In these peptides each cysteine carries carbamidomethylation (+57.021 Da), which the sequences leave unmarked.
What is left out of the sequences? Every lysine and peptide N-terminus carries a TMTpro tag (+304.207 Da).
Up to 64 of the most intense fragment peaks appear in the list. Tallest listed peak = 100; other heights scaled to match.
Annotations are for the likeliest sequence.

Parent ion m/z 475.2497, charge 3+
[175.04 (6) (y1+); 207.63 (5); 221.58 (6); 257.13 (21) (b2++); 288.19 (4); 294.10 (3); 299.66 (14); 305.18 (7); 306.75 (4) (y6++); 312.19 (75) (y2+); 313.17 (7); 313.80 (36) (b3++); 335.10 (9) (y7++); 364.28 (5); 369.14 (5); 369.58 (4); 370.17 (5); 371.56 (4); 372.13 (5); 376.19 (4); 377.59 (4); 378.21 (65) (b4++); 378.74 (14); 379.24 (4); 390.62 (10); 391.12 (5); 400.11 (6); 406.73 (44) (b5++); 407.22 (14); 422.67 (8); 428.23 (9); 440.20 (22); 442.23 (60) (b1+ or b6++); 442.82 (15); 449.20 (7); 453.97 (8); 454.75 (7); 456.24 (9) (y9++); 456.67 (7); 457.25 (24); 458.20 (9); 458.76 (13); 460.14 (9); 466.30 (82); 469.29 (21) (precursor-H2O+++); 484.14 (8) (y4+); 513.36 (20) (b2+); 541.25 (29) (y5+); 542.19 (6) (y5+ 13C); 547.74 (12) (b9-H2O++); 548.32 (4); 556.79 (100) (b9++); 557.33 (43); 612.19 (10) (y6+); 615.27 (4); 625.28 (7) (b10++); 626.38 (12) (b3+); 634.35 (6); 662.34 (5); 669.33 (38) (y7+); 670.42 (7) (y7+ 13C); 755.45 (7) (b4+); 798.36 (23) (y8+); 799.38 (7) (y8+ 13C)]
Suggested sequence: HALEGAGGDHR
Confidence in the match: almost certain
Molecular formula: C53[13C]7H95N19[15N]2O19
Calculated mass: 1422.7289 Da
Precursor mass error: -1.1 ppm
Intensity explained: 60%
Cleavages seen: 8 of 10
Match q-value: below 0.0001
Protein's organism: Streptomyces formicae
Residues the ladder does not order: H1-A2, G8-D9

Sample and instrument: Material from Streptomyces formicae was analysed. Peptides were generated by digestion with trypsin. Run on Orbitrap Eclipse, fragmented with CID. Low-resolution MS/MS; allow 0.5 m/z on fragment masses.